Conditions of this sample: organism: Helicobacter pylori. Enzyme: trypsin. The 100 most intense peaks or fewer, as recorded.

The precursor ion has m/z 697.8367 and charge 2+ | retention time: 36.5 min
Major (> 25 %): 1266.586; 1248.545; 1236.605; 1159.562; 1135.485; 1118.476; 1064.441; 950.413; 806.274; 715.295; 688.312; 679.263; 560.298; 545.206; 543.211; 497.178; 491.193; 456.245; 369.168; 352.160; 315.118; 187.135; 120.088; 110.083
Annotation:
560.298	y5
1266.586	y11
688.312	b6
950.413	b8
1064.441	b9
1135.485	b10
1248.545	b11
1118.476	b10-NH3
491.193	int. NFDN
Peptide: KPSC(+57.02)TNFDNAIK
Estimated probability: 0.99
Modified residues: carbamidomethylation on C4 | Matched intensity: 36% | Bond coverage: 7 of 11 | Protein: Heme chaperone HemW (HG562_06005, A0AAE7P709) | Position in protein: 201-212 | Organism: Helicobacter pylori | Precursor neutral mass: 1393.659 Da | Residues the ladder does not order: P2-N6